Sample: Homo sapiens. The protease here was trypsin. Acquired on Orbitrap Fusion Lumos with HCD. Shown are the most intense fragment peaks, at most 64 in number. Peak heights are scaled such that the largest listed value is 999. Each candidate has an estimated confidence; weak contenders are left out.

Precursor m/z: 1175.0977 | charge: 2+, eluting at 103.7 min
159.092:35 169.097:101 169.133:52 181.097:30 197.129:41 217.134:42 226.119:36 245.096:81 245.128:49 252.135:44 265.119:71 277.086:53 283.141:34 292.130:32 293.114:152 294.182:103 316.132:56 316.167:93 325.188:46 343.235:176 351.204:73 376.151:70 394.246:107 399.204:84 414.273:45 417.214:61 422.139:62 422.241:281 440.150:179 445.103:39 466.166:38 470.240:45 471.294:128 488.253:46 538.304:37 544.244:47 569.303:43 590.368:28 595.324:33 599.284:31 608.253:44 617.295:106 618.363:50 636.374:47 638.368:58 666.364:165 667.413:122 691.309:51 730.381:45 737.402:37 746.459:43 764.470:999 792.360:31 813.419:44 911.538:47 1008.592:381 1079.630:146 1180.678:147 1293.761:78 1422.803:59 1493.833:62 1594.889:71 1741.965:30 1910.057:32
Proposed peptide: YEM[+15.9949]PAFTAELTAPFPPVGAPVK (confident, 99%)
Modified residues: oxidation on M3
Chemical formula: C111H165N23O31S
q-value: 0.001
From protein: Collagen alpha-1(VIII) chain (COL8A1, P27658)
Protein's organism: Homo sapiens
Neutral mass: 2348.181 Da
Specificity: one end was not made by the enzyme
Order not fixed by the main ion series: Y1-E2, P4-A5, P16-V17, P20-K22
Labelled peaks:
  343.24 y3 +PVK
  414.27 y4 +A
  471.29 y5 +G
  667.41 y7 +PV
  764.47 y8 +P
  911.54 y9 +F
  1008.59 y10 +P
  1079.63 y11 +A
  1180.68 y12 +T
  1293.76 y13 +L
  1422.80 y14 +E
  1493.83 y15 +A
  1594.89 y16 +T
  1741.97 y17 +F
  1910.06 y19 +PA
  293.11 b2 +YE
  440.15 b3 +M[+15.9949]
  376.15 b3-CH4SO
  422.14 b3-H2O
  544.24 b5-CH4SO
  691.31 b6-CH4SO
  792.36 b7-CH4SO
  265.12 a2
  169.10 int(PA)
  169.13 int(PV-CO)
  197.13 int(PV)
  217.13 int(PF-CO)
  226.12 int(GAP)
  245.10 int(M[+15.9949]P)
  245.13 int(PF)
  277.09 int(EM[+15.9949])
  294.18 int(PPV)
  316.13 int(M[+15.9949]PA)
  316.17 int(PAF)
  325.19 int(PVGA)
  351.20 int(PPVG)
  417.21 int(PAFT)
  422.24 int(PPVGA)
  488.25 int(PAFTA)
  538.30 int(PFPPV)
  595.32 int(PFPPVG)
  617.30 int(PAFTAE)